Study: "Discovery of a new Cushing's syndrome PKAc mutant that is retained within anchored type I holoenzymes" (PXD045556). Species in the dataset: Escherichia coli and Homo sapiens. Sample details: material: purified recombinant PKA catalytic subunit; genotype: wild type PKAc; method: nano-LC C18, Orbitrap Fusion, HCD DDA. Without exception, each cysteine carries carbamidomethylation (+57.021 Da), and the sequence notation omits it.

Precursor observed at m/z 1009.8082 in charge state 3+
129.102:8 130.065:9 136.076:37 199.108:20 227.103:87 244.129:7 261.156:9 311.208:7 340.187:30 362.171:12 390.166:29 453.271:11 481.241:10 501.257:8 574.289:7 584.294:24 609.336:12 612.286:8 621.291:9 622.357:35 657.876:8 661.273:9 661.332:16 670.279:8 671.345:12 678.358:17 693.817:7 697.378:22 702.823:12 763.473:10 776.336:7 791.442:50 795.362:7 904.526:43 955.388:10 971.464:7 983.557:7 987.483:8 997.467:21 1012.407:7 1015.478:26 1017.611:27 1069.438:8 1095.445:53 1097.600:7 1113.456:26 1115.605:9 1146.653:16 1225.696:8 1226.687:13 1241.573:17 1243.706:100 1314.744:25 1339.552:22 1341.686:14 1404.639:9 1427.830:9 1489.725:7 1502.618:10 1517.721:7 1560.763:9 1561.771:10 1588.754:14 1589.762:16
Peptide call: GRTWT(ph)LCGTPEYLAPEIILS(ph)KGYNK (prob. 0.90); alternatively GRT(ph)WTLCGTPEYLAPEIILS(ph)KGYNK (prob. 0.10)
PTMs: phosphorylation on T5 and phosphorylation on S20
Formula: C130H205N33O44P2S
Calculated mass: 3026.4014 Da
Measured neutral mass: 3026.403 Da
Order not shown by the fragments: G1-W4, T5-L6, P10-E11, L13-A14, P15-L19, G22-Y23, N24-K25
What each peak is, taking the likeliest candidate: 261.156 = y2 +NK; 481.241 = y4 +GY; 609.336 = y5 +K; 776.336 = y6 +S(ph); 1341.686 = y11; 671.345 = y11++; 501.257 = b4; 795.362 = b6 +T(ph)L; 955.388 = b7 +C; 1012.407 = b8 +G; 1113.456 = b9 +T; 1339.552 = b11 +PE; 670.279 = b11++; 1502.618 = b12 +Y; 129.102 = y1-H2O; 244.129 = y2-NH3; 678.358 = y6-H3PO4; 791.442 = y7-H3PO4; 904.526 = y8-H3PO4; 1017.611 = y9-H3PO4; 1146.653 = y10-H3PO4; 1243.706 = y11-H3PO4; 622.357 = y11-H3PO4++; 1314.744 = y12-H3PO4; 657.876 = y12-H3PO4++; 1427.830 = y13-H3PO4; 584.294 = b5-H3PO4; 697.378 = b6-H3PO4; 1015.478 = b9-H3PO4; 1095.445 = b9-H2O; 1241.573 = b11-H3PO4; 621.291 = b11-H3PO4++; 661.273 = b11-H2O++; 1404.639 = b12-H3PO4; 702.823 = b12-H3PO4++; 1517.721 = b13-H3PO4; 1588.754 = b14-H3PO4; 199.108 = internal-TP; 227.103 = internal-PE; 340.187 = internal-PEI; 390.166 = internal-PEY; 453.271 = internal-PEII; 574.289 = internal-PEYLA; 136.076 = Imm-Y; 1589.762 = b14-H3PO4 iso1